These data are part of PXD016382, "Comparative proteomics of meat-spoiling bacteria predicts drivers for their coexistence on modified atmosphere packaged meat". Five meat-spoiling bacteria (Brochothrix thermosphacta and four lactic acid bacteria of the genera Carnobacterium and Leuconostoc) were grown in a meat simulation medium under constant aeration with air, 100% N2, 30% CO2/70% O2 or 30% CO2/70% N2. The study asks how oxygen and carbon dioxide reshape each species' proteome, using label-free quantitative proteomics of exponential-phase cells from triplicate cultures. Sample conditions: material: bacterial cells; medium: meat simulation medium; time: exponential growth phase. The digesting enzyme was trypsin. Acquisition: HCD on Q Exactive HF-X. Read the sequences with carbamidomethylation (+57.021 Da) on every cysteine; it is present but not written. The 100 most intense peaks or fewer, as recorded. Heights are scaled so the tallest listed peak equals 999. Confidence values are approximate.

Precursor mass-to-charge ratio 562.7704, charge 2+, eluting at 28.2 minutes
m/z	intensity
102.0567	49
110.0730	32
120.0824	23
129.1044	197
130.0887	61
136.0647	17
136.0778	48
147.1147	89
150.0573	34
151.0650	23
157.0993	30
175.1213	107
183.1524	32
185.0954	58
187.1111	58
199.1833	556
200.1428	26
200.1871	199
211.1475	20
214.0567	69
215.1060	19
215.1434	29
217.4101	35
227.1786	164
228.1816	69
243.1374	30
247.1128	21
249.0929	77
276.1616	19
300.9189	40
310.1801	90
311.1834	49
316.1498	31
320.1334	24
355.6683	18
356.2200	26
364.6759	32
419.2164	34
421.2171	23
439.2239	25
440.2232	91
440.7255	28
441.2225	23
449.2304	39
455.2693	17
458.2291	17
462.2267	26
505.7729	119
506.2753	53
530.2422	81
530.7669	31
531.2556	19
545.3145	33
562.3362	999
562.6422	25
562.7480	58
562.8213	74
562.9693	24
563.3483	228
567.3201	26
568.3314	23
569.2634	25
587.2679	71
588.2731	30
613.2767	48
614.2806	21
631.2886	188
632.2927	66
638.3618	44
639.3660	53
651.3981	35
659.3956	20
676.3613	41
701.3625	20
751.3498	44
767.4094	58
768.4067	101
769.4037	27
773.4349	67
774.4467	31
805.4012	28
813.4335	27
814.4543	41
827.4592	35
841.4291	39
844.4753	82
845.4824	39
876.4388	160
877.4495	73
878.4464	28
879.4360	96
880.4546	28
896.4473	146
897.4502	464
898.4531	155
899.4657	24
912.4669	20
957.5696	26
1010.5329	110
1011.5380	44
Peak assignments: 147.1147 [y1 +K], 276.1616 [y2 +E], 462.2267 [y4 +GE], 676.3613 [y6 +LT], 805.4012 [y7 +E], 876.4388 [y8 +A], 249.0929 [b2 +TM(+15.99)], 320.1334 [b3 +A], 129.1044 [y1-H2O], 130.0887 [y1-NH3], 185.0954 [b2-CH4SO], 530.7669 [p-CH4SO 2+], 102.0567 [imm(E)], 877.4495 [y8 isotope], 878.4464 [y8 2nd isotope]
Peptide: TM(+15.99)AELTGEEK 90%
Modifications: oxidation on M2 | Explained intensity: 13% | Bond coverage: 6 of 9 | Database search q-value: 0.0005 | Protein match: Multifunctional fusion protein (rph, A0A7Z8G3C2) | Precursor neutral mass: 1123.526 Da
Further peaks fit a co-eluting peptide: IIEEAKEYK/2 at m/z 561.81, with 227.1786 [b2], 310.1801 [y2], 356.2200 [b3], 439.2239 [y3], 567.3201 [y4], 638.3618 [y5], 896.4473 [y7]